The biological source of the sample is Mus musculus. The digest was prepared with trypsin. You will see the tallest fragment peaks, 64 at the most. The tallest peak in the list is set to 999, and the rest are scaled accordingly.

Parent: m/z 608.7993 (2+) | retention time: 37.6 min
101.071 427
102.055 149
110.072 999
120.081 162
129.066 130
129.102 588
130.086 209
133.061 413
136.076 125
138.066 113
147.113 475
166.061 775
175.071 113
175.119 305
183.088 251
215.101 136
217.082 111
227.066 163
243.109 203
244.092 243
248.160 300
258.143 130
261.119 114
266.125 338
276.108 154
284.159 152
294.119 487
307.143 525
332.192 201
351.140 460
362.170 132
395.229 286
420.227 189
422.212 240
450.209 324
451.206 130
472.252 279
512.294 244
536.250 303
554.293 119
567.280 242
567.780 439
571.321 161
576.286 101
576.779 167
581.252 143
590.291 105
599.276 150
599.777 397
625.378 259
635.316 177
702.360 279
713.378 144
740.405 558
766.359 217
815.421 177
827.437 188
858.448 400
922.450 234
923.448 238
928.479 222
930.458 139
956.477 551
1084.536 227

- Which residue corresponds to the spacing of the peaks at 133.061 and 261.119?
  A residue mass of 128.059, that of glutamine (Q), matches the observed gap of 128.058.

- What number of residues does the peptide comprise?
  It has 10 residues.

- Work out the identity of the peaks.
  101.071  immonium Q
102.055  immonium E
133.061  y1
243.109  y2-18
244.092  y2-17
261.119  y2
512.294  b4
625.378  b5
740.405  b6
827.437  b7
928.479  a8
956.477  b8
1084.536  b9

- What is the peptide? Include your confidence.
  RLNQLDSEQN [high, 99%]

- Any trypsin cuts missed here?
  No cut occurred after R1, so the count is 1.

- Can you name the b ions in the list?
  b4, b5, b6, b7, b8 and b9.

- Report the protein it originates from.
  Leucine-rich single-pass membrane protein 1 (Lsmem1, Q3UQS2), residues 119 to 128.

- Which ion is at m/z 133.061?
  Identity of m/z 133.061: y1 - the last residue (N), charge 1+.